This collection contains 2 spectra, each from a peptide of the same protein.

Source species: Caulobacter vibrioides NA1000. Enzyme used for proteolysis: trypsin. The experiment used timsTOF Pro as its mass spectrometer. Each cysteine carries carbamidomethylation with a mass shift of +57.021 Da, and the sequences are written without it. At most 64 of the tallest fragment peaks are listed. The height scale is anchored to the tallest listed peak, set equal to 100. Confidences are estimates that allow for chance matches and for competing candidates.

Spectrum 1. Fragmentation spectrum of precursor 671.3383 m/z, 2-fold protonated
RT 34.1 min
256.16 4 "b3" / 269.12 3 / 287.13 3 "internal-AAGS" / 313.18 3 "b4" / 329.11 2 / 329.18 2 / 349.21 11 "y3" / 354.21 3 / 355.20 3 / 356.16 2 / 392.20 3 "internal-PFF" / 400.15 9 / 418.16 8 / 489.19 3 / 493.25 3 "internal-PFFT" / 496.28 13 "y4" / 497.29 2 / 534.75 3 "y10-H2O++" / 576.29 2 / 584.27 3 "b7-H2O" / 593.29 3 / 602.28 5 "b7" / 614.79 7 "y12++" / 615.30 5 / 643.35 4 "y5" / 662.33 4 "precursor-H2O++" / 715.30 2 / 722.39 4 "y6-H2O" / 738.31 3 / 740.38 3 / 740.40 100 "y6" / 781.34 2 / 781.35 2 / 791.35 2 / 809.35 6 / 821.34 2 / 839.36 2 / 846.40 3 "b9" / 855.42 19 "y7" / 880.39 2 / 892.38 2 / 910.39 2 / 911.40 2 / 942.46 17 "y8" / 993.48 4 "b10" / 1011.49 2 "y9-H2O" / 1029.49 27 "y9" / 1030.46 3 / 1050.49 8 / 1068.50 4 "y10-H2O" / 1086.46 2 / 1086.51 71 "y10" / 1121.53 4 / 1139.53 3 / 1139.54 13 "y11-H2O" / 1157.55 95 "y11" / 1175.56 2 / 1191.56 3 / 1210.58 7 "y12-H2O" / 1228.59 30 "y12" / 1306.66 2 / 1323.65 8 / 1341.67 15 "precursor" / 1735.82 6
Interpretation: IAAGSSDPFFTTK (99%)

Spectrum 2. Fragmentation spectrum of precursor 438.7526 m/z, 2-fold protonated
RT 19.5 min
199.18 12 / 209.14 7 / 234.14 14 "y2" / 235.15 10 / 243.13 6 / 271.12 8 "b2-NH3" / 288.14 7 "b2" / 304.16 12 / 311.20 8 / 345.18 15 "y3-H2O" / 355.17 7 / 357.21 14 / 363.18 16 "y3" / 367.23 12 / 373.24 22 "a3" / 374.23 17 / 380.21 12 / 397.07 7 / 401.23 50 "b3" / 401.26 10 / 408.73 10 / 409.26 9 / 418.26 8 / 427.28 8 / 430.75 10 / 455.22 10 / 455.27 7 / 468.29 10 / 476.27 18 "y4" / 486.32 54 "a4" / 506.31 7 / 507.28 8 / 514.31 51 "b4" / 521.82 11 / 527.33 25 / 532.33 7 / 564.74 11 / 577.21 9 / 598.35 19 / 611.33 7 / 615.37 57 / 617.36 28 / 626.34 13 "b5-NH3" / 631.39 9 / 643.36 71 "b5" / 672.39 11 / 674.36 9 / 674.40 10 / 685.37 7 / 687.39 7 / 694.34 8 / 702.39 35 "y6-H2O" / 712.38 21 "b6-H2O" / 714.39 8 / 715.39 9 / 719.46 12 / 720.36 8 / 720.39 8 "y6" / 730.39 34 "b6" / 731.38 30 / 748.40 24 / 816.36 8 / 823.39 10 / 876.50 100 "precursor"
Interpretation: RMLLESK (99%)

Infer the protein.
3-methylmercaptopropionyl-CoA dehydrogenase (CCNA_00078, A0A0H3C3Q3).

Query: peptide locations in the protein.
RMLLESK (349-355), IAAGSSDPFFTTK (548-560).

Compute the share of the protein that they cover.
The sequence coverage is 20 of 597 residues, equal to 3%.